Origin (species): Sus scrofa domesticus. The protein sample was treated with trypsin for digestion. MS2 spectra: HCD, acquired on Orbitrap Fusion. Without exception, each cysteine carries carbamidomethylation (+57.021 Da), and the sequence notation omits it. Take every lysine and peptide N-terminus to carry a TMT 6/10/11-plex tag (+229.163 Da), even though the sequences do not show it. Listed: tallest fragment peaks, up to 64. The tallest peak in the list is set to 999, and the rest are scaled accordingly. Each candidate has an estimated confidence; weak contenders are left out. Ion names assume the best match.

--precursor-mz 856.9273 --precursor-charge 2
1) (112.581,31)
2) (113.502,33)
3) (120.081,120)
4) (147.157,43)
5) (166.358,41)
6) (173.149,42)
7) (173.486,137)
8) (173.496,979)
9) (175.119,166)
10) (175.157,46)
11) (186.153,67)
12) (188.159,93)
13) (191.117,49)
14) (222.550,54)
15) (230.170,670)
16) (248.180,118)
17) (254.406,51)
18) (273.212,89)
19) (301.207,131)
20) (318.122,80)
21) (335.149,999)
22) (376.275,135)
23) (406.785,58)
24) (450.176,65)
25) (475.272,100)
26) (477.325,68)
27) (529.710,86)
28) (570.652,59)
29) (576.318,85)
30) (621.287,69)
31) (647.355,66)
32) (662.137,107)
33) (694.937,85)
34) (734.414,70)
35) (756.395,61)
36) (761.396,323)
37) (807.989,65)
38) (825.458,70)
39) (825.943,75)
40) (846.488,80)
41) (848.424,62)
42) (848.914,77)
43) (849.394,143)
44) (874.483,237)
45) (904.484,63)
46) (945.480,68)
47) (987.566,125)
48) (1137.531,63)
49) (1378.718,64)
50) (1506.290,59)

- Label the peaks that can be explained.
  335.15 y2; 230.17 whole tag; 761.40 b6; 874.48 b7; 175.12 y1; 301.21 b1; 987.57 b8; 120.08 imm. F; 475.27 b3; 273.21 a1; 576.32 b4; 846.49 a7; 318.12 y2-NH3; 647.36 b5; 450.18 y3; 1137.53 y9

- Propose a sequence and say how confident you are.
  ASSTANLIFEDCR
Posterior probability: 99%
Other contenders: none

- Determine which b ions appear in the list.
  b1, b3, b4, b5, b6, b7 and b8.

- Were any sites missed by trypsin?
  It has none.

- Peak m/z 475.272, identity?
  m/z 475.272 = b3; the first 3 residues (ASS), charge 1+.